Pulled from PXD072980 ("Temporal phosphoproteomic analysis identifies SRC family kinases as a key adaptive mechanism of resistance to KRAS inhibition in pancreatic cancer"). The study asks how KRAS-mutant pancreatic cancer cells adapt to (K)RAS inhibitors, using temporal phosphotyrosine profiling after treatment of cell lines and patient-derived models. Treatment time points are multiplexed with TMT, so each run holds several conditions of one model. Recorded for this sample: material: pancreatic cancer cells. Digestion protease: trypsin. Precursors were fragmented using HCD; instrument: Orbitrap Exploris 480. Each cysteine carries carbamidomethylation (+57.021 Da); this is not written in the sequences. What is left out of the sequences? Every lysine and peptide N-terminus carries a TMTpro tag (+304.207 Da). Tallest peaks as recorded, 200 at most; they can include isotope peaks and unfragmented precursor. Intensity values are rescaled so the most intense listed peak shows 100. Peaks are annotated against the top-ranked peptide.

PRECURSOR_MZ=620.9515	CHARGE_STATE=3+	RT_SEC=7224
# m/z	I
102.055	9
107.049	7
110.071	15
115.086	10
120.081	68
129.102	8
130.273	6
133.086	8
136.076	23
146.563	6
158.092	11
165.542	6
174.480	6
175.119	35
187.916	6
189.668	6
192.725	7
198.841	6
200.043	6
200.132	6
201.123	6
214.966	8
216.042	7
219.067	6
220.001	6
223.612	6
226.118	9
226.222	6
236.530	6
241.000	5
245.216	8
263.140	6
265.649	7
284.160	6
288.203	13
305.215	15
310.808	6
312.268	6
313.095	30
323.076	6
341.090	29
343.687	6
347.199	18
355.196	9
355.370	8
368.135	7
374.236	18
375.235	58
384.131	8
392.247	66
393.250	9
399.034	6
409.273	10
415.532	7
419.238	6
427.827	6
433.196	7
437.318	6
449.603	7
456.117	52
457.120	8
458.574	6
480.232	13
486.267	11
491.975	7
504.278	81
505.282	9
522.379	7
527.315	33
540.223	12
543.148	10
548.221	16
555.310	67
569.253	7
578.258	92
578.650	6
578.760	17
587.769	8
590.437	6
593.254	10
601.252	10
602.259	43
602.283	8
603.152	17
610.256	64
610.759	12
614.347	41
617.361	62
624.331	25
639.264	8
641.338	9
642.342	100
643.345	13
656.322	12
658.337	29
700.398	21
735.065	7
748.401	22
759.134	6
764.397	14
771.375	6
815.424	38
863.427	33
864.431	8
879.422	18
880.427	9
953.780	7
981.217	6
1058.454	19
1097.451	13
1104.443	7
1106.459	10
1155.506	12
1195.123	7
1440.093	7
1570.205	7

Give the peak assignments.
y1 175.119
y2 288.203
y3 375.235
y4 504.278
y5 617.361
y6 764.397
y7 879.422
y9^2 610.256
b1 392.247
b2 555.310
b3 642.342
b6 1097.451
y1-NH3 158.092
y4-H2O 486.267
y6-CH4SO 700.398
y7-CH4SO 815.424
y8-CH4SO 1058.454
y8-H2O 1104.443
y9-CH4SO 1155.506
y9-CH4SO^2 578.258
y9-H2O^2 601.252
b3-H2O 624.331
a2 527.315
a3 614.347
int SI 201.123
int PY(ph)-CO 313.095
int PY(ph) 341.090
int PY(ph)D 456.117
int SPY(ph)D 543.148
int PY(ph)DM(ox) 603.152
immonium E 102.055
immonium Y 136.076
immonium Y(ph) 216.042
intact tag 305.215
b1 iso1 393.250
int PY(ph)D iso1 457.120
y4 iso1 505.282
y9-CH4SO^2 iso1 578.760
y9^2 iso1 610.759
b3 iso1 643.345
y7 iso1 880.427

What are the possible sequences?
#1 SYSPY(ph)DM(ox)LESIR | firm

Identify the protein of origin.
Annexin A2 (ANXA2, P07355), residues 234 to 245 (not unique: other genes encoding it, 1).

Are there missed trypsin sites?
Missed sites: 0.

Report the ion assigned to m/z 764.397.
m/z 764.397 corresponds to y6, i.e. the last 6 residues (MLESIR), charge 1+.